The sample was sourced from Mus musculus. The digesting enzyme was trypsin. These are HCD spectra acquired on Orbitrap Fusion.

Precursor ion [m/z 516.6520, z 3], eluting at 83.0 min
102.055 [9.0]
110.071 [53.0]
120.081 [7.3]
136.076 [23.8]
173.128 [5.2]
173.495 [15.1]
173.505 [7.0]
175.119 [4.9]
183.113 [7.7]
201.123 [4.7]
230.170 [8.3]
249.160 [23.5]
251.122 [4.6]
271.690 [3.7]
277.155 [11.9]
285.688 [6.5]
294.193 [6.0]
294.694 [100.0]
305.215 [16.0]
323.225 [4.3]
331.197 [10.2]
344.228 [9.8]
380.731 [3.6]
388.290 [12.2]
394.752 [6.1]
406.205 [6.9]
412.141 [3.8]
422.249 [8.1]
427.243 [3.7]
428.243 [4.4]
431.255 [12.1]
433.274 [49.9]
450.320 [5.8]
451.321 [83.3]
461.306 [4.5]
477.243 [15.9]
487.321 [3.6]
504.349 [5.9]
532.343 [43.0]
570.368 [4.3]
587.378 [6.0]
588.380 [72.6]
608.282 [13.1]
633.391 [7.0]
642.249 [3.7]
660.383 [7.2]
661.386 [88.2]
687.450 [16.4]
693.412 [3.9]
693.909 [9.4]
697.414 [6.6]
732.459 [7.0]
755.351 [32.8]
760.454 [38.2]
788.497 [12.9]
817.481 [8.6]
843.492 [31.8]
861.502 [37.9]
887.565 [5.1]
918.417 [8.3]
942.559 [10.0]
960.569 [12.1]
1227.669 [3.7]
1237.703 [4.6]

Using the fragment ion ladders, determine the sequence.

With m/z 516.6520 and charge 3+, the precursor has a neutral mass of 1546.934 Da.

y-ion ladder, read starting at the C-terminus, from H2O plus a proton (19.018):
y1 451.321: +432.303 = K(+304.21)
y2 588.380: +137.059 = H
y3 687.450: +99.070 = V
y4 788.497: +101.047 = T
y5 887.565: +99.068 = V
From the last y ion to the intact peptide (MH+): 660.38 = a gap of unknown composition

From the N-terminus, the b series, with one proton (1.007) as its origin:
b1 433.274: +432.267 = Q with the terminal +304.21
b2 532.343: +99.069 = V
b3 661.386: +129.043 = E
b4 760.454: +99.068 = V
b5 861.502: +101.048 = T
b6 960.569: +99.067 = V
MH+ less water exceeds the last b ion by 569.36, corresponding to a gap that may be H + K(+304.21) (this step gives no order)

The matching sequence is [TMTpro]-QVEVTVHK[TMTpro], which has a calculated mass of 1546.933 Da.

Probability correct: 99%
Assignments: 294.694: y2++; 661.386: b3+; 451.321: y1+; 588.380: y2+; 110.071: imm. H; 433.274: b1+; 532.343: b2+; 760.454: b4+; 861.502: b5+; 843.492: b5-H2O+; 687.450: y3+; 305.215: tag ion; 788.497: y4+; 960.569: b6+; 942.559: b6-H2O+; 344.228: y3++; 102.055: imm. E; 183.113: int. VT-H2O; 732.459: a4+; 633.391: a3+; 394.752: y4++; 504.349: a2+; 173.128: int. VT-CO; 887.565: y5+; 201.123: int. VT; 570.368: y2-H2O+